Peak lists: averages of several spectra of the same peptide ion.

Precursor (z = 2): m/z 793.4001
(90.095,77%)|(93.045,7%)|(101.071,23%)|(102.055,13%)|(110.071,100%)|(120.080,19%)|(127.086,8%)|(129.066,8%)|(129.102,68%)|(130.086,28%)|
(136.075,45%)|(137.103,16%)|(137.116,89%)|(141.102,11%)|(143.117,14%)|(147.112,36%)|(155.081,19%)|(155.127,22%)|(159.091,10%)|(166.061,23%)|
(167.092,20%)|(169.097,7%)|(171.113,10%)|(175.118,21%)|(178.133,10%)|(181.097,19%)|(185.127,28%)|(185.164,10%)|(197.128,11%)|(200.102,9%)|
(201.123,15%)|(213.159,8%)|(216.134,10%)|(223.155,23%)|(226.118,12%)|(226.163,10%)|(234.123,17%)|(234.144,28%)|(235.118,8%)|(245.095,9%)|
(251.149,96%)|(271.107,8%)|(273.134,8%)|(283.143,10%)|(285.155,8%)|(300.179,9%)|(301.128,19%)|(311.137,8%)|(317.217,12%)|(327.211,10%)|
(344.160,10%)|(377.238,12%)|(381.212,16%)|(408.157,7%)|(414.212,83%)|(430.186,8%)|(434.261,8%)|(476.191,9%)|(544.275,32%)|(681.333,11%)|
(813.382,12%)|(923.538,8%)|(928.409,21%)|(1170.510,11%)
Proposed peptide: DLRGQNEDQNVGIK (0.90)
Elemental formula: C64H108N22O25 | Matched intensity: 18% | Bond coverage: 5 of 13 | Protein match: Chaperonin GroEL (groEL, P0A6F5) | Residues: 428-441 | Organism: Escherichia coli | Order not fixed by the main ion series: D1-E7, Q9-N10, G12-I13
Fragment ions: {"101.071": "immonium Q", "102.055": "immonium E", "129.102": "y1-H2O", "130.086": "y1-NH3", "147.112": "y1", "201.123": "a2", "317.217": "y3", "813.382": "b7", "928.409": "b8", "1170.510": "b10"}

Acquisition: This one is from Escherichia coli. Fragmentation technique: HCD.